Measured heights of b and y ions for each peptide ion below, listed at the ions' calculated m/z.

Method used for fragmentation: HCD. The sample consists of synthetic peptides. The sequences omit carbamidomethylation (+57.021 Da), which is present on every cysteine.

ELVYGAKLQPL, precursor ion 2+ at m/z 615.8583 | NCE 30
132.102=2 [y1]
229.155=100 [y2]
243.134=64 [b2]
342.202=19 [b3]
357.213=3 [y3]
445.261=2 [y8²⁺]
598.392=5 [y5]
669.429=4 [y6]
726.451=25 [y7]
874.503=5 [b8]
889.514=32 [y8]
988.583=10 [y9]
1002.562=17 [b9]

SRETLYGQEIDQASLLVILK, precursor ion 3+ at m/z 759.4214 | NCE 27
147.113=20 [y1]
260.197=24 [y2]
373.183=3 [b3]
373.281=34 [y3]
375.693=3 [b6²⁺]
404.203=3 [b7²⁺]
468.233=18 [b8²⁺]
472.349=27 [y4]
474.231=7 [b4]
492.826=4 [y9²⁺]
532.754=59 [b9²⁺]
550.340=4 [y10²⁺]
585.433=26 [y5]
587.315=45 [b5]
589.296=16 [b10²⁺]
606.882=3 [y11²⁺]
646.810=11 [b11²⁺]
698.517=20 [y6]
710.839=9 [b12²⁺]
746.357=29 [b13²⁺]
750.378=91 [b6]
785.549=86 [y7]
789.873=4 [b14²⁺]
807.400=24 [b7]
846.415=8 [b15²⁺]
856.587=69 [y8]
902.957=7 [b16²⁺]
935.458=51 [b8]
952.492=6 [b17²⁺]
1064.501=90 [b9]
1099.672=100 [y10]
1177.585=23 [b10]
1212.756=26 [y11]
1292.612=13 [b11]
1341.799=9 [y12]

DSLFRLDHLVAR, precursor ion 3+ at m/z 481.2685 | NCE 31
175.119=39 [y1]
203.066=18 [b2]
229.658=2 [y4²⁺]
246.156=16 [y2]
298.187=33 [y5²⁺]
316.150=3 [b3]
345.224=86 [y3]
355.701=4 [y6²⁺]
412.243=3 [y7²⁺]
424.219=3 [b7²⁺]
458.309=77 [y4]
490.293=15 [y8²⁺]
492.749=43 [b8²⁺]
549.291=7 [b9²⁺]
563.828=100 [y9²⁺]
595.367=22 [y5]
619.320=4 [b5]
620.370=90 [y10²⁺]
663.886=18 [y11²⁺]
710.394=6 [y6]
732.404=10 [b6]
823.478=3 [y7]
847.431=51 [b7]
984.490=14 [b8]

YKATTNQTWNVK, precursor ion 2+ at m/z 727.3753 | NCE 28
147.113=12 [y1]
246.181=8 [y2]
292.166=50 [b2]
360.224=12 [y3]
363.203=21 [b3]
464.250=8 [b4]
546.303=8 [y4]
645.844=33 [y11²⁺]
647.351=12 [y5]
775.410=8 [y6]
889.453=17 [y7]
990.500=21 [y8]
1091.548=42 [y9]
1162.585=100 [y10]
1208.569=8 [b10]
1307.638=8 [b11]

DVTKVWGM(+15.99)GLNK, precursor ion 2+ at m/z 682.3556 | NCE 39
147.113=66 [y1]
215.103=100 [b2]
261.156=96 [y2]
316.150=39 [b3]
374.240=18 [y3]
431.261=57 [y4]
444.245=18 [b4]
524.784=8 [y9²⁺]
543.314=86 [b5]
575.308=4 [y10²⁺]
578.297=16 [y5]
635.318=60 [y6]
729.393=9 [b6]
786.414=9 [b7]
821.397=77 [y7]
920.466=45 [y8]
1048.561=9 [y9]
1149.609=8 [y10]

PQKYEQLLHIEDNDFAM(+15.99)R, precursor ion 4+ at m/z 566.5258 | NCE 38
175.119=34 [y1]
197.099=3 [y3²⁺]
226.119=53 [b2]
270.634=8 [y4²⁺]
322.154=34 [y2]
323.663=4 [b5²⁺]
354.214=12 [b3]
379.873=8 [b9³⁺]
387.693=3 [b6²⁺]
393.191=100 [y3]
444.235=6 [b7²⁺]
460.582=4 [b11³⁺]
498.924=6 [b12³⁺]
500.777=4 [b8²⁺]
517.277=9 [b4]
536.939=3 [b13³⁺]
540.260=38 [y4]
569.306=42 [b9²⁺]
625.848=6 [b10²⁺]
646.320=6 [b5]
655.287=10 [y5]
690.370=8 [b11²⁺]
747.883=10 [b12²⁺]
769.330=5 [y6]
774.378=6 [b6]
804.904=5 [b13²⁺]
862.418=9 [b14²⁺]
884.357=5 [y7]
887.462=13 [b7]
1000.546=21 [b8]
1013.399=3 [y8]
1126.483=3 [y9]
1137.605=5 [b9]

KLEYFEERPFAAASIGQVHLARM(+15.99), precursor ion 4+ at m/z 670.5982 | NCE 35
166.053=100 [y1]
242.186=28 [b2]
322.171=75 [y5²⁺]
371.229=23 [b3]
371.705=18 [y6²⁺]
393.191=45 [y3]
435.734=3 [y7²⁺]
464.245=25 [y8²⁺]
506.276=68 [y4]
520.787=8 [y9²⁺]
534.292=8 [b4]
547.275=3 [b14³⁺]
548.277=10 [b8²⁺]
564.303=8 [y10²⁺]
580.982=3 [y16³⁺]
599.822=5 [y11²⁺]
623.997=10 [y17³⁺]
643.334=85 [y5]
670.859=88 [y13²⁺]
705.856=10 [b11²⁺]
716.034=10 [y19³⁺]
725.372=8 [b19³⁺]
741.375=15 [b12²⁺]
742.403=30 [y6]
744.393=5 [y14²⁺]
770.388=15 [y20³⁺]
776.893=20 [b13²⁺]
786.746=3 [b21³⁺]
792.919=3 [y15²⁺]
810.403=5 [b6]
813.402=20 [y21³⁺]
820.409=38 [b14²⁺]
851.097=10 [y22³⁺]
870.461=10 [y7]
905.462=10 [b16²⁺]
927.483=28 [y8]
935.491=3 [y17²⁺]
939.446=3 [b7]
969.491=15 [b17²⁺]
1000.013=3 [y18²⁺]
1019.026=5 [b18²⁺]
1073.547=5 [y19²⁺]
1127.599=3 [y10]

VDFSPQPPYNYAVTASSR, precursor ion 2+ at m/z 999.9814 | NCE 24
175.119=2 [y1]
215.103=3 [b2]
262.151=1 [y2]
349.183=5 [y3]
362.171=5 [b3]
420.220=4 [y4]
449.203=18 [b4]
521.268=12 [y5]
546.256=4 [b5]
614.801=1 [y11²⁺]
620.336=4 [y6]
663.328=97 [y12²⁺]
674.314=32 [b6]
691.373=5 [y7]
771.367=2 [b7]
775.884=70 [y14²⁺]
819.400=14 [y15²⁺]
854.437=3 [y8]
892.934=3 [y16²⁺]
968.480=6 [y9]
1031.483=2 [b9]
1131.543=2 [y10]
1228.596=12 [y11]
1308.589=2 [b11]
1325.648=100 [y12]
1379.627=2 [b12]
1453.707=5 [y13]
1478.695=3 [b13]
1550.760=15 [y14]
1650.780=1 [b15]

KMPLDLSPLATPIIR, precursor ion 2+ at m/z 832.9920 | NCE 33
175.119=9 [y1]
260.143=8 [b2]
288.203=2 [y2]
440.784=2 [y8²⁺]
470.280=2 [b4]
484.300=1 [y9²⁺]
585.307=5 [b5]
599.388=8 [y5]
670.425=9 [y6]
698.391=3 [b6]
703.424=22 [y13²⁺]
768.945=4 [y14²⁺]
783.509=5 [y7]
785.423=5 [b7]
880.561=100 [y8]
967.594=53 [y9]
1080.678=24 [y10]
1195.704=25 [y11]
1308.789=7 [y12]
1405.841=32 [y13]
1536.882=3 [y14]

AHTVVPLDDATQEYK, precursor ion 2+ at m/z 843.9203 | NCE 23
209.103=29 [b2]
310.151=11 [b3]
409.219=18 [b4]
508.288=57 [b5]
739.362=5 [y6]
808.402=5 [y14²⁺]
833.452=2 [b8]
854.389=3 [y7]
948.479=2 [b9]
1179.553=100 [y10]
1278.621=22 [y11]
1377.664=14 [b13]
1478.737=23 [y13]

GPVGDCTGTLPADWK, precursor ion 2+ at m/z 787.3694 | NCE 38
147.113=18 [y1]
155.081=100 [b2]
254.150=19 [b3]
311.171=6 [b4]
333.192=63 [y2]
426.198=13 [b5]
448.219=16 [y3]
519.256=7 [y4]
616.309=98 [y5]
687.277=9 [b7]
729.393=9 [y6]
830.441=2 [y7]
887.462=11 [y8]
988.510=6 [y9]
1148.541=3 [y10]
1263.567=2 [y11]
1320.589=7 [y12]